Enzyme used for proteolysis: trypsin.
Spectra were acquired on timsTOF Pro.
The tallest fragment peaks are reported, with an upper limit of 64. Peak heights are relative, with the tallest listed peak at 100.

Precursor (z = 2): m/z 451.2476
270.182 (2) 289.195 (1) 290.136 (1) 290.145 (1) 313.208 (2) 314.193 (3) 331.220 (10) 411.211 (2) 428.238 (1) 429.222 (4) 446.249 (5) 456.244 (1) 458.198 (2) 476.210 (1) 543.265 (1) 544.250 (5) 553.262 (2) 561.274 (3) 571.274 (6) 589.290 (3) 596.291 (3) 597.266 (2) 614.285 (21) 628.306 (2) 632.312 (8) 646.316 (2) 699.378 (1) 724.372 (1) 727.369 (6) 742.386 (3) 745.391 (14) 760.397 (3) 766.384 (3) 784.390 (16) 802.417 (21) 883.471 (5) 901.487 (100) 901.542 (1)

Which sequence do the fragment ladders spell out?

Precursor m/z 451.2476 at 2+ works out to 900.481 Da neutral mass.

y ladder, read from the C-terminal end, beginning with water plus a proton (19.018):
y2 331.220: +312.202 = maybe R + R
y3 446.249: +115.029 = D
y4 561.274: +115.025 = D
y5 632.312: +71.038 = A
y6 745.391: +113.079 = L/I
y7 802.417: +57.026 = G
Gap from the last y ion to MH+: 99.07 = V

b ladder (N-terminus first), start = proton (1.007):
b 270.182: +269.175 = a gap that could be L/I + R
b 456.244: +186.062 = a gap that could be W, or A + D, or E + G
b 571.274: +115.030 = D
b 727.369: +156.095 = R
Step from the final b ion to the whole peptide (MH+ - H2O): 156.11 = R

The matching peptide is VGIADDRR; 900.478 Da is its calculated mass. Telling L from I takes more than these masses.

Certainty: secure, 99%
Fragment matches: 331.22 -> y2, 446.25 -> y3, 561.27 -> y4, 632.31 -> y5, 745.39 -> y6, 802.42 -> y7, 270.18 -> b3, 456.24 -> b5, 571.27 -> b6, 727.37 -> b7, 313.21 -> y2-18, 314.19 -> y2-17, 428.24 -> y3-18, 429.22 -> y3-17, 543.27 -> y4-18, 544.25 -> y4-17, 553.26 -> b6-18, 699.38 -> a7, 901.49 -> prec, 458.20 -> internal ADDR